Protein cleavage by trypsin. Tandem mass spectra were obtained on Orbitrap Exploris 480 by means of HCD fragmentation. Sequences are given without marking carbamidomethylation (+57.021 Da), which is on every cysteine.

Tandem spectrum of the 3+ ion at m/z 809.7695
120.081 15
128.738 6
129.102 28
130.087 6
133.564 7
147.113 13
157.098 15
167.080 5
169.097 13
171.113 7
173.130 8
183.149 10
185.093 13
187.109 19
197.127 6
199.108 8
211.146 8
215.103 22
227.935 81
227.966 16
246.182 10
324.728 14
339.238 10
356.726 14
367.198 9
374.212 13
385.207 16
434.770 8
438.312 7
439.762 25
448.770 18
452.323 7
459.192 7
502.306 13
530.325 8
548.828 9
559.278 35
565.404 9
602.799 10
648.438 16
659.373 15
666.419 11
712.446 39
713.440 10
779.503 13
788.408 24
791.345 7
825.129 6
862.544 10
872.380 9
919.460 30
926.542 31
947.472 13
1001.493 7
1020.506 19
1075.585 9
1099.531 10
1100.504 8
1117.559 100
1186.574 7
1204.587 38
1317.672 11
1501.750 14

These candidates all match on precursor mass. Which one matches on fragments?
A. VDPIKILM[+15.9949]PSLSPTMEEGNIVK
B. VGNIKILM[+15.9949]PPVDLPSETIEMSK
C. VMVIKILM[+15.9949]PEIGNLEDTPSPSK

Answer A: VDPIKILM[+15.9949]PSLSPTMEEGNIVK. Series b and y, matched ions: 17 for A, 2 for B and 1 for C.

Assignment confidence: 0.99
Marked peaks:
147.113  y1+
246.182  y2+
530.325  y5+
659.373  y6+
788.408  y7+
919.460  y8+
1020.506  y9+
1117.559  y10+
559.278  y10++
1204.587  y11+
602.799  y11++
1317.672  y12+
1501.750  y14+
215.103  b2+
666.419  b6+
779.503  b7+
926.542  b8+
129.102  y1-H2O+
130.087  y1-NH3+
1186.574  y11-H2O+
862.544  b8-CH4SO+
187.109  a2+
157.098  PS-CO internal
167.080  PS-H2O internal
171.113  PT-CO internal
183.149  PI-CO internal
185.093  PS internal
199.108  PT internal
211.146  PI internal
339.238  PIK internal
374.212  ILM[+15.9949] internal
385.207  PSLS internal
452.323  PIKI internal
459.192  PTME internal
502.306  KILM[+15.9949] internal
565.404  PIKIL internal
712.446  PIKILM[+15.9949] internal